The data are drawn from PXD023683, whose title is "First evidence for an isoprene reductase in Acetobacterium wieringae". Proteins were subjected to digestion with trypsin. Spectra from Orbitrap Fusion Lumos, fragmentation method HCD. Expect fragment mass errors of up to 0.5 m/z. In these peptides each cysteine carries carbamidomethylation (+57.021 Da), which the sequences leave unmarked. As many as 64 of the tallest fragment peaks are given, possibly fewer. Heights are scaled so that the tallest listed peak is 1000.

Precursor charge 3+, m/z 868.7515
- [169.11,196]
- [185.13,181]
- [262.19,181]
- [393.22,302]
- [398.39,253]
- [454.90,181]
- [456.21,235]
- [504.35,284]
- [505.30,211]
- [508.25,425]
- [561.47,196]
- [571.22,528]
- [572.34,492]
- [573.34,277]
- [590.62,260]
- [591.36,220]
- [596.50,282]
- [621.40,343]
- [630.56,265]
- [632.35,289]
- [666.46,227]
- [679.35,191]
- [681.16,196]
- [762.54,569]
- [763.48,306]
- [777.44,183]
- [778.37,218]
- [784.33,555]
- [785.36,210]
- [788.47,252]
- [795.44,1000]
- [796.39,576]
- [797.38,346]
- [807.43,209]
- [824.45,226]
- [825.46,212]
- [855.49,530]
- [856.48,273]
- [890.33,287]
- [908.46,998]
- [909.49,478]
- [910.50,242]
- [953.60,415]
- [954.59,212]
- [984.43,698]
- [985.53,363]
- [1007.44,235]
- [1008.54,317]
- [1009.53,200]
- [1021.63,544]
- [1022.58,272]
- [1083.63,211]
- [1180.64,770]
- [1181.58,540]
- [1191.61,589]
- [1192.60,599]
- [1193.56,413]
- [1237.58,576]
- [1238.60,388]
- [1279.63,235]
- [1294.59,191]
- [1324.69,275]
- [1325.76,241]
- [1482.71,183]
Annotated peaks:
mz,ion
262.19,y2
393.22,y3
398.39,b7^2
454.90,b8^2
508.25,y4
621.40,y5
632.35,b6
777.44,b7-H2O
778.37,b7-NH3
784.33,y6
785.36,y6 isotope
795.44,b7
796.39,b7 isotope
855.49,y7
856.48,y7 isotope
908.46,b8
909.49,b8 isotope
984.43,y8
985.53,y8 isotope
1021.63,b9
1022.58,b9 isotope
1083.63,y9
1180.64,y10
1181.58,y10 isotope
1237.58,y11
1238.60,y11 isotope
1324.69,y12
1325.76,y12 isotope
1482.71,y14
Leading candidate: TKADESYLITGTSGPVEAYLDMDK
Chance of being right: 0.99
Mods: none
Cleavages seen: 16 of 23
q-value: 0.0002